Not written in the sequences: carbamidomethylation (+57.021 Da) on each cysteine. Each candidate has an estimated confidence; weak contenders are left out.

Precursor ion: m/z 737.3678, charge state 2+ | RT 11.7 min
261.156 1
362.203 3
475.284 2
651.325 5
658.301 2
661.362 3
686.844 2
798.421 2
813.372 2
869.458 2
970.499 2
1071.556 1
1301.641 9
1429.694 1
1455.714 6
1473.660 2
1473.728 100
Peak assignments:
261.156: y2 +NK
362.203: y3 +T
475.284: y4 +I
661.362: y5 +W
798.421: y6 +H
869.458: y7 +A
970.499: y8 +T
1071.556: y9 +T
1301.641: y11 +TE
651.325: y11++
686.844: y12++ +A
813.372: b8
658.301: b7-H2O
1473.728: prec
Top candidate: TATETTAHWITNK (secure, 99%)
Modifications: none
Molecular formula: C64H100N18O22
Monoisotopic mass: 1472.7260 Da
Error: -3.3 ppm
Share of listed intensity explained: 93%
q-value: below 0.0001

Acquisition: The sample analysed here came from Akkermansia muciniphila ATCC BAA-835. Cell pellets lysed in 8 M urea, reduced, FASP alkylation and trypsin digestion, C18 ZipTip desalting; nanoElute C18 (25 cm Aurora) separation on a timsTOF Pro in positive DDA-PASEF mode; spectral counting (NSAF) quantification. Sample conditions: strain: ATCC BAA-835; treatment: monoculture; medium: BHI base medium; material: cell pellet; time: 24 h. The peptides come from proteins digested with trypsin. Tandem mass spectra were obtained on timsTOF Pro.